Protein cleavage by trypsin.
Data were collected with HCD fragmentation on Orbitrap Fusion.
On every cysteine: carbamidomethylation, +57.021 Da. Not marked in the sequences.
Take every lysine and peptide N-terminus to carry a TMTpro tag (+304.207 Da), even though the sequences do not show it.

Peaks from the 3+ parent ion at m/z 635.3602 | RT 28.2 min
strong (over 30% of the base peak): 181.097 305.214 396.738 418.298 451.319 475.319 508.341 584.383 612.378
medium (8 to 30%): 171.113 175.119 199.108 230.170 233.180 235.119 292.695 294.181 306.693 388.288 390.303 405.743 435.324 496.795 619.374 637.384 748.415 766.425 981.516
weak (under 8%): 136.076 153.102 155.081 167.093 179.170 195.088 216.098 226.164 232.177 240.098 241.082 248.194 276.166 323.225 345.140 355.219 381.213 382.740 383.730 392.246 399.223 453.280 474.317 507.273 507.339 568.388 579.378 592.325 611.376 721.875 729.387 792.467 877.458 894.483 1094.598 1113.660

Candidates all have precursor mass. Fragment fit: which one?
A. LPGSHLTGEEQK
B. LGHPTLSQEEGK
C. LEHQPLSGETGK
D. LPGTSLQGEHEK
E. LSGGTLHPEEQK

B; LGHPTLSQEEGK.

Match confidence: confident
Fragment assignments: 451.319 = y1; 226.164 = y1(2+); 508.341 = y2; 637.384 = y3; 766.425 = y4; 894.483 = y5; 981.516 = y6; 1094.598 = y7; 418.298 = b1; 475.319 = b2; 612.378 = b3; 306.693 = b3(2+); 355.219 = b4(2+); 405.743 = b5(2+); 619.374 = y3-H2O; 748.415 = y4-H2O; 877.458 = y5-NH3; 792.467 = b5-H2O; 396.738 = b5-H2O(2+); 453.280 = b6-H2O(2+); 496.795 = b7-H2O(2+); 390.303 = a1; 584.383 = a3; 167.093 = internal-GH-CO; 171.113 = internal-PT-CO; 181.097 = internal-PT-H2O; 195.088 = internal-GH; 199.108 = internal-PT; 216.098 = internal-SQ; 235.119 = internal-HP; 345.140 = internal-SQE; 399.223 = internal-PTLS; 305.214 = tag ion